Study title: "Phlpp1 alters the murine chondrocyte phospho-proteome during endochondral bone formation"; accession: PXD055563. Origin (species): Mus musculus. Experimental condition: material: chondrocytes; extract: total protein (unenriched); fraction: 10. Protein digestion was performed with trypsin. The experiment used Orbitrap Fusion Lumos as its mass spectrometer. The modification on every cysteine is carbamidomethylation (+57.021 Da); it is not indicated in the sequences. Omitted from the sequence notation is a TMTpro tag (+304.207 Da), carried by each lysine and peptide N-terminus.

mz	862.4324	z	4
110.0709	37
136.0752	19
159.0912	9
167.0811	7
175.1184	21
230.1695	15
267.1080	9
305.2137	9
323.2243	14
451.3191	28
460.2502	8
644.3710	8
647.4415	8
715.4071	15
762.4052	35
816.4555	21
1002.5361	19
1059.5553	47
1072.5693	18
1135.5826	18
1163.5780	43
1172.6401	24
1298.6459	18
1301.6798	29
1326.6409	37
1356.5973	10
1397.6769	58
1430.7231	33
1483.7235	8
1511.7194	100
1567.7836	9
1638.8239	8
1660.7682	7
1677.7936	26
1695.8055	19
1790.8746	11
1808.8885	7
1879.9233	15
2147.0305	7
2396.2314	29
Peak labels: y1+ (175.1184) | y4+ (460.2502) | y6+ (644.3710) | y7+ (715.4071) | y8+ (816.4555) | y9+ (1002.5361) | y10+ (1059.5553) | y11+ (1172.6401) | y12+ (1301.6798) | y13+ (1430.7231) | y14+ (1567.7836) | y15+ (1638.8239) | b4+ (762.4052) | b8+ (1163.5780) | b9+ (1326.6409) | b10+ (1397.6769) | b11+ (1511.7194) | b13+ (1695.8055) | b14+ (1808.8885) | b15+ (1879.9233) | b13-H2O+ (1677.7936) | b14-H2O+ (1790.8746) | a8+ (1135.5826) | a9+ (1298.6459) | a11+ (1483.7235) | int. HE (267.1080) | Imm-H (110.0709) | Imm-Y (136.0752) | Imm-W (159.0912) | whole tag (305.2137)
Plausible peptides: {"REGDVAACYANPSLAHEELGWTAALGLDR": "99%"}
Molecular formula: C143[13C]7H233N41[15N]2O48S
Monoisotopic mass: 3445.7009 Da
Precursor error: -0.1 ppm
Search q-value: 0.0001
Protein match: UDP-glucose 4-epimerase (Gale, Q8R059)
Location: 299-327
Neutral mass: 3445.700 Da
Order taken from the database: R1-D4, V5-C8, P12-S13, A24-L25, G26-D28